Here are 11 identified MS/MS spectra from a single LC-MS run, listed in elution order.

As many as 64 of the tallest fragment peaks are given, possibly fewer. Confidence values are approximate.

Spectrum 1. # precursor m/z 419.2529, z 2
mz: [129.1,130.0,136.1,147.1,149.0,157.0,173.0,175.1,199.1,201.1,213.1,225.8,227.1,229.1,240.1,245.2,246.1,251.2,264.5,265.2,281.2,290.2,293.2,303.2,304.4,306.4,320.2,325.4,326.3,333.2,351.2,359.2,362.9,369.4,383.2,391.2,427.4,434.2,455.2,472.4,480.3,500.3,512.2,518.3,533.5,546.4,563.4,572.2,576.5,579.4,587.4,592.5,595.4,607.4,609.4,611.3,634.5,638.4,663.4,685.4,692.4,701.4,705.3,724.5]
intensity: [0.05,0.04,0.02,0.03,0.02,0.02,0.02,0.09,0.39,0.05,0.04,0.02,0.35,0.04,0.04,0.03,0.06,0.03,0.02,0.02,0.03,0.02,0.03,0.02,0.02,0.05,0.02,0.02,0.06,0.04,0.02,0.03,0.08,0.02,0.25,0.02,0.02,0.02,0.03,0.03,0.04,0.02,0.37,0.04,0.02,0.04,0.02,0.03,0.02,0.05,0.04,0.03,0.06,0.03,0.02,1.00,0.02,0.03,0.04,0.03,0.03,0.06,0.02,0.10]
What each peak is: 175.1: y1 | 246.1: y2 | 383.2: y3 | 512.2: y4 | 611.3: y5 | 724.5: y6 | 227.1: b2 | 326.3: b3 | 455.2: b4 | 663.4: b6 | 229.1: y2-NH3 | 199.1: a2
Best match: ILVEHAR (prob. 98%)

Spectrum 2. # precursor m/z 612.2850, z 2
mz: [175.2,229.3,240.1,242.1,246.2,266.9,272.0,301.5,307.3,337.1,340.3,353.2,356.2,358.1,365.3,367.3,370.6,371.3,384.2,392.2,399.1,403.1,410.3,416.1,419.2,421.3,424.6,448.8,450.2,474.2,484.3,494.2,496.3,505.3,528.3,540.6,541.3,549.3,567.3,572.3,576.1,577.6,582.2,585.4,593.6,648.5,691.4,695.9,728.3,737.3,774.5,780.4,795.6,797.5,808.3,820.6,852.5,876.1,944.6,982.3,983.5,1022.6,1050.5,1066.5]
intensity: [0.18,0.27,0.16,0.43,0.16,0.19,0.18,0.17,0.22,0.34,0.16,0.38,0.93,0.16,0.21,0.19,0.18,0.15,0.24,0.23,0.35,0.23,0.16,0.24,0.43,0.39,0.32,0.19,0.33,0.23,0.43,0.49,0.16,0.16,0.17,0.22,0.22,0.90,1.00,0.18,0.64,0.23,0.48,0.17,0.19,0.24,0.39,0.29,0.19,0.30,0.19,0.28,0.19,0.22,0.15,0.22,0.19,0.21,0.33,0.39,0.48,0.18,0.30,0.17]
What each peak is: 549.3: y5 | 648.5: y6 | 808.3: y7 | 982.3: y9 | 242.1: b2 | 416.1: b4 | 576.1: b5 | 403.1: y4-NH3 | 399.1: b4-NH3
Best match: QLSSC(+57.02)VEESGK (prob. 90%)

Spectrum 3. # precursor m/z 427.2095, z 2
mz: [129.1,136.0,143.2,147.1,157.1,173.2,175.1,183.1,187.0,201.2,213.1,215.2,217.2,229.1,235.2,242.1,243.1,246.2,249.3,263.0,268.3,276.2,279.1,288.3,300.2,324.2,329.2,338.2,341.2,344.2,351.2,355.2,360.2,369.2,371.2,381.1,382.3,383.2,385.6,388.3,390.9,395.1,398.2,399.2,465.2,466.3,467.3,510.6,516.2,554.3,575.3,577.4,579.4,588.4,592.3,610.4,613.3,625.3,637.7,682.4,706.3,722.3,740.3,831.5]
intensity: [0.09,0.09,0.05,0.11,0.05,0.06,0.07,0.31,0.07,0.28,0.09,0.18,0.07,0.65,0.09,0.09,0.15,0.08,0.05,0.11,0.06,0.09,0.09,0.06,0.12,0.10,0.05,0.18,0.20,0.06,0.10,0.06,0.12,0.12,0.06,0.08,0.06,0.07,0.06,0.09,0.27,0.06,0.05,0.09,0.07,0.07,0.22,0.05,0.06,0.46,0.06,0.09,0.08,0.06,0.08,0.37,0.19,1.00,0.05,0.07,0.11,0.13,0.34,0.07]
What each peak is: 175.1: y1 | 338.2: y2 | 467.3: y3 | 554.3: y4 | 625.3: y5 | 740.3: y6 | 229.1: b2 | 300.2: b3 | 516.2: b5 | 157.1: y1-H2O | 722.3: y6-H2O | 369.2: b4-H2O | 201.2: a2 | 136.0: immonium Y
Best match: IDASEYR (prob. 99%)

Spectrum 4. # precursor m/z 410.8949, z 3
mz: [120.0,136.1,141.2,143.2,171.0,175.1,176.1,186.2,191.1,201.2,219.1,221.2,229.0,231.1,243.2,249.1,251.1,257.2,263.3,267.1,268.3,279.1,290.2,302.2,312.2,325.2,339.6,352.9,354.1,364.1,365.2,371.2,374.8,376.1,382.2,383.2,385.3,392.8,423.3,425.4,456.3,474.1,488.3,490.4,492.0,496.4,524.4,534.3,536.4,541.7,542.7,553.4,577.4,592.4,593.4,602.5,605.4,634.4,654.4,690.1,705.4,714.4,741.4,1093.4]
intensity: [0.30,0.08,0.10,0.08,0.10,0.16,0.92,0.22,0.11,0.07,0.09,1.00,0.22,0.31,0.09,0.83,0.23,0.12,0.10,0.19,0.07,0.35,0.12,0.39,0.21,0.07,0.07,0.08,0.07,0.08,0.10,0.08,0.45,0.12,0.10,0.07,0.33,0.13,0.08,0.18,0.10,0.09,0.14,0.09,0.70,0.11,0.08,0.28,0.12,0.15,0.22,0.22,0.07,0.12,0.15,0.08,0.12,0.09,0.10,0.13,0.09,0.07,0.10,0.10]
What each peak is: 175.1: y1 | 312.2: y2 | 425.4: y3 | 496.4: y4 | 553.4: y5 | 654.4: y6 | 219.1: y6+++ | 741.4: y7 | 371.2: y7++ | 456.3: y9++ | 492.0: y10++ | 542.7: y11++ | 249.1: b2 | 490.4: b5 | 577.4: b6 | 339.6: b7++ | 536.4: y5-NH3 | 231.1: b2-H2O | 302.2: b3-H2O | 221.2: a2 | 120.0: immonium F
Best match: FTAVASTGAIHR (prob. 99%)

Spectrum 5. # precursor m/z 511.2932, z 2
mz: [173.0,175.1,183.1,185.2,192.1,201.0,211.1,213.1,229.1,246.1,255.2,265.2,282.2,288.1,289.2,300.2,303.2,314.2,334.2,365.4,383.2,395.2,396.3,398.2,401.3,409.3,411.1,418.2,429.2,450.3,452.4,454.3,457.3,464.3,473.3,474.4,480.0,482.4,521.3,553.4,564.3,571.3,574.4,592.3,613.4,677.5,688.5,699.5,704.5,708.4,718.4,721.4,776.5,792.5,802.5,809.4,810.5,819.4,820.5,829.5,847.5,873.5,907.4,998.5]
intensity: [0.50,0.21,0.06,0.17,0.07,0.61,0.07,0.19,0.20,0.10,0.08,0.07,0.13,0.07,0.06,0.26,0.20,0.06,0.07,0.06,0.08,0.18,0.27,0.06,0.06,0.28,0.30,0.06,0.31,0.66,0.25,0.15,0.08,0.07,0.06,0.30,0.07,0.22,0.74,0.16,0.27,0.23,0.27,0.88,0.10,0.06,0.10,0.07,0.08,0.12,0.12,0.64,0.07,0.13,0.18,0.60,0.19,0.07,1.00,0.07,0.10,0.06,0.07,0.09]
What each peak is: 175.1: y1 | 246.1: y2 | 409.3: y3 | 708.4: y6 | 809.4: y7 | 213.1: b2 | 314.2: b3 | 429.2: b4 | 613.4: b6 | 776.5: b7 | 847.5: b8 | 229.1: y2-NH3 | 829.5: b8-H2O | 185.2: a2 | 401.3: a4 | 819.4: a8 | 810.5: y7 isotope
Best match: VLTDALYAR (prob. 99%)

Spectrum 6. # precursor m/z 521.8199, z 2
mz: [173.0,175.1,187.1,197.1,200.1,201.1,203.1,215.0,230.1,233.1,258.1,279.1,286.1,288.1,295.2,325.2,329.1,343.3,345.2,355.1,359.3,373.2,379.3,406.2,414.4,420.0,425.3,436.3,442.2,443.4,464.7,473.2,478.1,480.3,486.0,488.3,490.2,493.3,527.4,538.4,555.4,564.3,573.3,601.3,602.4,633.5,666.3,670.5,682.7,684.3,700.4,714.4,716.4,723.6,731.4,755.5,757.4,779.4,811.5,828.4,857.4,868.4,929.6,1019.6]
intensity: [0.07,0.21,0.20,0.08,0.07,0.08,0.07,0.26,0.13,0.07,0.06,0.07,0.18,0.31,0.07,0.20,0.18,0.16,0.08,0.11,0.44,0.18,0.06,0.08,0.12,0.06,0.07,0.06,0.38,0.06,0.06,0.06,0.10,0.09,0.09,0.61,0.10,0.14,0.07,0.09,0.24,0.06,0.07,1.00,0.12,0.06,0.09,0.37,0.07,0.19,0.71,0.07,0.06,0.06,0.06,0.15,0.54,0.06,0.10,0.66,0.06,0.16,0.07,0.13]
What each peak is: 175.1: y1 | 288.1: y2 | 359.3: y3 | 488.3: y4 | 601.3: y5 | 700.4: y6 | 828.4: y7 | 929.6: y8 | 215.0: b2 | 343.3: b3 | 442.2: b4 | 555.4: b5 | 684.3: b6 | 755.5: b7 | 868.4: b8 | 811.5: y7-NH3 | 197.1: b2-H2O | 325.2: b3-H2O | 425.3: b4-NH3 | 538.4: b5-NH3 | 666.3: b6-H2O | 187.1: a2 | 527.4: a5 | 602.4: y5 isotope
Best match: ITQVLEALR (prob. 99%)

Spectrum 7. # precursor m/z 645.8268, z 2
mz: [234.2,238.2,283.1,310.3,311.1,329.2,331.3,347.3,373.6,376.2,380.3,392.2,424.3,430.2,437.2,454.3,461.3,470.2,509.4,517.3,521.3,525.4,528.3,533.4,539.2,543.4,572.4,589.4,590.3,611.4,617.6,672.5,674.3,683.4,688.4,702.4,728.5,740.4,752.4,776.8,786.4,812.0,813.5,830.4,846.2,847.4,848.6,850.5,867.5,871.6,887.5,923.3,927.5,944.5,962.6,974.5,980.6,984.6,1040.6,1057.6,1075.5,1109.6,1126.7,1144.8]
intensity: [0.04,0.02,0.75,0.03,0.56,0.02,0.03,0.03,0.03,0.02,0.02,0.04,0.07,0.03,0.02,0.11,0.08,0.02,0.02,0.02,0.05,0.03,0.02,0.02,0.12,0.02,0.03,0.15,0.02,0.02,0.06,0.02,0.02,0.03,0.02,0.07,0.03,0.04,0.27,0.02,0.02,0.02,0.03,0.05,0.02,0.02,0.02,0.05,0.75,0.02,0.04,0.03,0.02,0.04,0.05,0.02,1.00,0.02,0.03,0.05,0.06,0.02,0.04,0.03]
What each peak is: 234.2: y2 | 347.3: y3 | 461.3: y4 | 589.4: y5 | 752.4: y6 | 867.5: y7 | 980.6: y8 | 311.1: b2 | 424.3: b3 | 539.2: b4 | 702.4: b5 | 830.4: b6 | 944.5: b7 | 1057.6: b8 | 329.2: y3-H2O | 850.5: y7-NH3 | 962.6: y8-H2O | 521.3: b4-H2O | 813.5: b6-NH3 | 927.5: b7-NH3 | 1040.6: b8-NH3 | 283.1: a2 | 590.3: y5 isotope
Best match: FYIDYQNLSK (prob. 99%)

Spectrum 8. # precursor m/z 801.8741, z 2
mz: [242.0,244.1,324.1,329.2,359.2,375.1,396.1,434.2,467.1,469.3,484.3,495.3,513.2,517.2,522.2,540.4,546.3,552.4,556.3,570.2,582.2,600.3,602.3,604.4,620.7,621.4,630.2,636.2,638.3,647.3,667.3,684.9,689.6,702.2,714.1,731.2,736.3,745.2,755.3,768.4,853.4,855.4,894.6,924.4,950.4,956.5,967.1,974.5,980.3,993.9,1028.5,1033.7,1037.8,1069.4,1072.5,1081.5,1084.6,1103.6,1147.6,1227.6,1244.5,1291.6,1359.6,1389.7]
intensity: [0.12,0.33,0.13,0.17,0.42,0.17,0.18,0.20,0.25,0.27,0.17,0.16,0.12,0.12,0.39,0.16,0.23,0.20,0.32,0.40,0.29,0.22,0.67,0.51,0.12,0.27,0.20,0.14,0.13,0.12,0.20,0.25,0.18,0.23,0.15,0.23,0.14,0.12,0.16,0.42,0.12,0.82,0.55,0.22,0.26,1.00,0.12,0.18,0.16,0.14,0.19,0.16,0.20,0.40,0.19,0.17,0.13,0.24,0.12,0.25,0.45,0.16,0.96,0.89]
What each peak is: 244.1: y2 | 359.2: y3 | 522.2: y4 | 621.4: y5 | 768.4: y6 | 855.4: y7 | 956.5: y8 | 1069.4: y9 | 1389.7: y11 | 647.3: b5 | 1081.5: b9 | 1244.5: b10 | 1359.6: b11 | 604.4: y5-NH3 | 517.2: b4-NH3 | 630.2: b5-NH3 | 731.2: b6-NH3 | 1227.6: b10-NH3
Best match: NVC(+57.02)C(+57.02)ITSFVYDPK (prob. 99%)

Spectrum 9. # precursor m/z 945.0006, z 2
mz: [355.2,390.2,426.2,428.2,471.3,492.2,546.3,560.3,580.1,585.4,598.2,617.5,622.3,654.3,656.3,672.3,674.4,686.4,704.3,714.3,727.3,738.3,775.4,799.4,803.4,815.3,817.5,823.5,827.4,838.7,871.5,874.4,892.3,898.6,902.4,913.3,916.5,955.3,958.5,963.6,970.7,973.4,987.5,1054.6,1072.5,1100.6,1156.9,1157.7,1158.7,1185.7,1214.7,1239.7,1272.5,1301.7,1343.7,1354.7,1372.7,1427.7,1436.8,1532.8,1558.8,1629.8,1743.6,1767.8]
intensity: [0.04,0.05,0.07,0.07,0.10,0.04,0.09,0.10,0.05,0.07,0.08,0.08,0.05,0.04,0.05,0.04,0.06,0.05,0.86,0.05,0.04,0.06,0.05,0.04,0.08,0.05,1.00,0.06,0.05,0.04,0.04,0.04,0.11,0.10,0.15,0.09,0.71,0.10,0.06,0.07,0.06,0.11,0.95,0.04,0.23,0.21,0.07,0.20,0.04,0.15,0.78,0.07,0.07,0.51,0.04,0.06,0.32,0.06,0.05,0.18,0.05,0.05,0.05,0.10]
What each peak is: 546.3: y5 | 617.5: y6 | 704.3: y7 | 817.5: y8 | 916.5: y9 | 987.5: y10 | 1100.6: y11 | 1157.7: y12 | 1214.7: y13 | 1301.7: y14 | 1372.7: y15 | 1532.8: y16 | 902.4: b10 | 973.4: b11 | 1072.5: b12 | 1185.7: b13 | 1272.5: b14 | 1343.7: b15 | 1558.8: b17 | 1629.8: b18 | 428.2: y4-NH3 | 686.4: y7-H2O | 799.4: y8-H2O | 898.6: y9-H2O | 1354.7: y15-H2O | 714.3: b8-H2O | 955.3: b11-H2O | 1054.6: b12-H2O | 560.3: a6 | 874.4: a10 | 1158.7: y12 isotope
Best match: VEGAC(+57.02)ASGGLAVISATNALK (prob. 99%)

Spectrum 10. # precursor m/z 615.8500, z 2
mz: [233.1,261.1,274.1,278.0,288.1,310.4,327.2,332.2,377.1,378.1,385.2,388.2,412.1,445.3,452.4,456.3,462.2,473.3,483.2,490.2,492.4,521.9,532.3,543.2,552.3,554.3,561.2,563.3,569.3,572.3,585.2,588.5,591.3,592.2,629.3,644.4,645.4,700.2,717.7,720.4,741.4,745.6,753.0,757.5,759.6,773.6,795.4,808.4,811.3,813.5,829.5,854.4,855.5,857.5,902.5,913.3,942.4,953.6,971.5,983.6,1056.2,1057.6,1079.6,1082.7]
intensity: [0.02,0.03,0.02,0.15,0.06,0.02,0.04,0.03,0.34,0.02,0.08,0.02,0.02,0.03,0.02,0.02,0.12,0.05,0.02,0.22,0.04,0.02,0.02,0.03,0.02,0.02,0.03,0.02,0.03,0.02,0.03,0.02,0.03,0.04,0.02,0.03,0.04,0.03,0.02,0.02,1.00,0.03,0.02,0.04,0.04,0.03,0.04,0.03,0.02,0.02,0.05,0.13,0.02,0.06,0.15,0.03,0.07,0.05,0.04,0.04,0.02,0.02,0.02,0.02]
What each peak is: 741.4: y6 | 854.4: y7 | 953.6: y8 | 278.0: b2 | 377.1: b3 | 490.2: b4 | 813.5: b7 | 261.1: b2-NH3 | 473.3: b4-NH3 | 569.3: b5-H2O | 795.4: b7-H2O | 462.2: a4 | 378.1: b3 isotope | 855.5: y7 isotope
Best match: YNVIPILQDR (prob. 99%)

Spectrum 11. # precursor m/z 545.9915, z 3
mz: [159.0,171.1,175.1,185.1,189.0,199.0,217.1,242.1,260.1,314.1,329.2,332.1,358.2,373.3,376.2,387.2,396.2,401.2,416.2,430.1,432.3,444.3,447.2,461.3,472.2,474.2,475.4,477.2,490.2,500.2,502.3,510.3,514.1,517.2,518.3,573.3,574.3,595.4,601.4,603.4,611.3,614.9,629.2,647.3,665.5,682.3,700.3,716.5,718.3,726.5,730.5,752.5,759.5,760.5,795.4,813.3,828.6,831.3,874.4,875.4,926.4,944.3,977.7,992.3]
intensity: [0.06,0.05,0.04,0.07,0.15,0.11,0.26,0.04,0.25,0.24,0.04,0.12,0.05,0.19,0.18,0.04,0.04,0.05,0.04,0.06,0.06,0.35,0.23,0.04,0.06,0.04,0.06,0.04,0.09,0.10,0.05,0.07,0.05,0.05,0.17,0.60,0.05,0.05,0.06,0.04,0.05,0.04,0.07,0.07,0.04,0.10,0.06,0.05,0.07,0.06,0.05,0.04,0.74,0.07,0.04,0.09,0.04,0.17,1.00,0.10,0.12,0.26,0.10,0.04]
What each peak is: 175.1: y1 | 376.2: y3 | 447.2: y4 | 726.5: y14++ | 185.1: b2 | 314.1: b3 | 401.2: b4 | 611.3: b6 | 682.3: b7 | 595.4: b12++ | 358.2: y3-H2O | 430.1: y4-NH3 | 373.3: a4
Best match: ALESPLAPVVIVASNR (prob. 90%)

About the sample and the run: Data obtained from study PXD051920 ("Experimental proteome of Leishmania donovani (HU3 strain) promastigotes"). Biological source: Leishmania donovani. Deep proteome profiling of Leishmania donovani HU3 promastigotes used for proteogenomic re-annotation of the genome, including new protein-coding genes, N-terminal extensions and post-translational modifications. A single cultured sample was digested by different procedures (S-Trap or in-gel, trypsin or chymotrypsin) and analysed by LC-MS/MS; there are no experimental groups. Recorded for this sample: strain: HU3; material: promastigote cells; time: mid-logarithmic growth phase; medium: RPMI with 10% fetal bovine serum and hemin. The peptides come from proteins digested with trypsin. Acquired on LTQ Orbitrap Velos. MS2 resolution: low (0.5 m/z tolerance).